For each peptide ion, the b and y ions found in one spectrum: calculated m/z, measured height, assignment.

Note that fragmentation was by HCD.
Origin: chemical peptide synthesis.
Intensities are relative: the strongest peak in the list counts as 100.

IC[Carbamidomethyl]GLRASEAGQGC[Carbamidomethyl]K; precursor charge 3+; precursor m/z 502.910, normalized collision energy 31
mz=147.1128 int=9 [y1]
mz=274.1220 int=8 [b2]
mz=275.1261 int=2 [y5^2+]
mz=300.6679 int=1 [b5^2+]
mz=307.1435 int=13 [y2]
mz=331.1435 int=1 [b3]
mz=364.1649 int=11 [y3]
mz=379.7025 int=1 [b7^2+]
mz=444.2238 int=1 [b8^2+]
mz=444.2275 int=1 [b4]
mz=454.2005 int=1 [y9^2+]
mz=492.2235 int=2 [y4]
mz=532.2511 int=2 [y10^2+]
mz=549.2449 int=8 [y5]
mz=572.2824 int=1 [b11^2+]
mz=588.7932 int=3 [y11^2+]
mz=617.3038 int=75 [y12^2+]
mz=620.2820 int=9 [y6]
mz=680.8085 int=2 [b13^2+]
mz=697.3192 int=100 [y13^2+]
mz=749.3246 int=2 [y7]
mz=758.3978 int=1 [b7]
mz=836.3567 int=2 [y8]
mz=887.4404 int=2 [b8]
mz=907.3938 int=2 [y9]
mz=958.4775 int=1 [b9]

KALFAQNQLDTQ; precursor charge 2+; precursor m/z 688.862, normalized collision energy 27
mz=147.0764 int=98 [y1]
mz=200.1394 int=7 [b2]
mz=248.1241 int=100 [y2]
mz=313.2234 int=22 [b3]
mz=363.1510 int=19 [y3]
mz=387.2189 int=7 [b7^2+]
mz=451.2481 int=20 [b8^2+]
mz=460.2918 int=36 [b4]
mz=476.2351 int=9 [y4]
mz=507.7902 int=6 [b9^2+]
mz=531.3289 int=28 [b5]
mz=565.3036 int=11 [b10^2+]
mz=604.2937 int=5 [y5]
mz=615.8275 int=26 [b11^2+]
mz=659.3875 int=28 [b6]
mz=718.3366 int=8 [y6]
mz=773.4304 int=13 [b7]
mz=846.3952 int=3 [y7]
mz=901.4890 int=37 [b8]
mz=917.4323 int=4 [y8]
mz=1014.5731 int=52 [b9]
mz=1064.5007 int=4 [y9]
mz=1129.6000 int=64 [b10]
mz=1230.6477 int=22 [b11]

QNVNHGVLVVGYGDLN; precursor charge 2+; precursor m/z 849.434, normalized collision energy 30
mz=133.0608 int=51 [y1]
mz=243.1088 int=6 [b2]
mz=246.1448 int=62 [y2]
mz=361.1718 int=8 [y3]
mz=418.1932 int=16 [y4]
mz=431.7301 int=23 [b8^2+]
mz=481.2643 int=27 [b9^2+]
mz=530.7985 int=10 [b10^2+]
mz=559.3093 int=21 [b11^2+]
mz=581.2566 int=14 [y5]
mz=593.2791 int=19 [b5]
mz=638.2780 int=37 [y6]
mz=650.3005 int=17 [b6]
mz=726.8651 int=10 [b14^2+]
mz=737.3464 int=31 [y7]
mz=749.3689 int=47 [b7]
mz=862.4530 int=62 [b8]
mz=961.5214 int=100 [b9]
mz=1060.5898 int=68 [b10]
mz=1117.6113 int=39 [b11]
mz=1280.6746 int=12 [b12]
mz=1337.6960 int=4 [b13]
mz=1452.7230 int=12 [b14]

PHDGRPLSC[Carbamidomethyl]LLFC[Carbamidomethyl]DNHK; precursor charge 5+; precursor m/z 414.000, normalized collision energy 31
mz=147.1128 int=56 [y1]
mz=235.1190 int=72 [b2]
mz=274.1184 int=3 [y6^3+]
mz=282.1379 int=13 [b5^2+]
mz=284.1717 int=19 [y2]
mz=330.6642 int=14 [b6^2+]
mz=337.1398 int=20 [y5^2+]
mz=350.1459 int=5 [b3]
mz=387.2063 int=35 [b7^2+]
mz=398.2146 int=21 [y3]
mz=410.6740 int=83 [y6^2+]
mz=430.7223 int=39 [b8^2+]
mz=465.2397 int=26 [b12^3+]
mz=467.2160 int=33 [y7^2+]
mz=510.7376 int=72 [b9^2+]
mz=513.2416 int=34 [y4]
mz=563.2685 int=4 [b5]
mz=567.2797 int=17 [b10^2+]
mz=673.2722 int=100 [y5]
mz=820.3406 int=45 [y6]
mz=933.4247 int=4 [y7]

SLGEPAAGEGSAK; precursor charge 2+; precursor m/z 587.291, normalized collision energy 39
mz=147.1128 int=10 [y1]
mz=201.1234 int=60 [b2]
mz=218.1499 int=7 [y2]
mz=258.1448 int=56 [b3]
mz=305.1819 int=5 [y3]
mz=362.2034 int=26 [y4]
mz=387.1874 int=5 [b4]
mz=394.2009 int=17 [y9^2+]
mz=491.2460 int=9 [y5]
mz=548.2675 int=32 [y6]
mz=619.3046 int=39 [y7]
mz=690.3417 int=24 [y8]
mz=787.3945 int=100 [y9]
mz=916.4371 int=1 [y10]
mz=973.4585 int=18 [y11]

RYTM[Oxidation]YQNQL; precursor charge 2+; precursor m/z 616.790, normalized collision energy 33
mz=132.1019 int=6 [y1]
mz=260.1605 int=8 [y2]
mz=284.6310 int=9 [b4^2+]
mz=320.1717 int=18 [b2]
mz=366.1627 int=4 [b5^2+]
mz=374.2034 int=4 [y3]
mz=421.2194 int=16 [b3]
mz=430.1920 int=7 [b6^2+]
mz=487.2134 int=7 [b7^2+]
mz=551.2427 int=15 [b8^2+]
mz=568.2548 int=100 [b4]
mz=731.3181 int=54 [b5]
mz=859.3767 int=68 [b6]
mz=973.4196 int=36 [b7]
mz=1101.4781 int=8 [b8]

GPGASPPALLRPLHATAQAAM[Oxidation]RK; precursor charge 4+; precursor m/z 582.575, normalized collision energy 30
mz=147.1128 int=9 [y1]
mz=155.0815 int=19 [b2]
mz=212.1030 int=29 [b3]
mz=283.1401 int=15 [b4]
mz=370.1721 int=8 [b5]
mz=450.2493 int=5 [y3]
mz=621.0245 int=17 [y17^3+]
mz=653.3754 int=100 [y18^3+]
mz=682.3860 int=55 [y19^3+]
mz=720.3821 int=8 [y6]
mz=725.0723 int=37 [y21^3+]
mz=931.0331 int=25 [y17^2+]
mz=979.5594 int=5 [y18^2+]

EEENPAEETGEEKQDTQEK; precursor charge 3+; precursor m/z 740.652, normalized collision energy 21
mz=147.1128 int=1 [y1]
mz=259.0925 int=7 [b2]
mz=276.1554 int=1 [y2]
mz=388.1351 int=3 [b3]
mz=404.2140 int=1 [y3]
mz=438.7247 int=1 [y7^2+]
mz=502.1780 int=4 [b4]
mz=503.2460 int=1 [y8^2+]
mz=505.2617 int=1 [y4]
mz=567.7673 int=1 [y9^2+]
mz=596.2780 int=3 [y10^2+]
mz=599.2308 int=1 [b5]
mz=620.2886 int=1 [y5]
mz=646.8019 int=7 [y11^2+]
mz=670.2679 int=1 [b6]
mz=711.3232 int=16 [y12^2+]
mz=748.3472 int=1 [y6]
mz=775.8445 int=16 [y13^2+]
mz=811.3630 int=8 [y14^2+]
mz=859.8894 int=100 [y15^2+]
mz=916.9109 int=15 [y16^2+]
mz=981.4322 int=14 [y17^2+]
mz=1045.9535 int=1 [y18^2+]

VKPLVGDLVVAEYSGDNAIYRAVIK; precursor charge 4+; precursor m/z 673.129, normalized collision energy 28
mz=147.1128 int=7 [y1]
mz=228.1707 int=10 [b2]
mz=260.1969 int=6 [y2]
mz=355.2158 int=2 [b7^2+]
mz=411.7578 int=5 [b8^2+]
mz=436.2420 int=2 [y12^3+]
mz=438.3075 int=3 [b4]
mz=461.2920 int=7 [b9^2+]
mz=490.5964 int=1 [y13^3+]
mz=510.8262 int=4 [b10^2+]
mz=524.3191 int=9 [y9^2+]
mz=537.3759 int=2 [b5]
mz=557.2897 int=2 [y15^3+]
mz=581.8326 int=4 [y10^2+]
mz=590.3124 int=6 [y16^3+]
mz=610.3433 int=27 [y11^2+]
mz=623.3353 int=2 [y17^3+]
mz=653.8593 int=57 [y12^2+]
mz=709.4243 int=8 [b7]
mz=735.3910 int=72 [y13^2+]
mz=749.4669 int=2 [y6]
mz=799.9123 int=64 [y14^2+]
mz=821.4478 int=10 [y23^3+]
mz=822.5084 int=33 [b8]
mz=835.4308 int=100 [y15^2+]
mz=884.9650 int=55 [y16^2+]
mz=921.5768 int=40 [b9]
mz=934.4993 int=9 [y17^2+]
mz=1020.6452 int=8 [b10]
mz=1047.6310 int=3 [y9]
mz=1091.6823 int=3 [b11]
mz=1220.7249 int=4 [b12]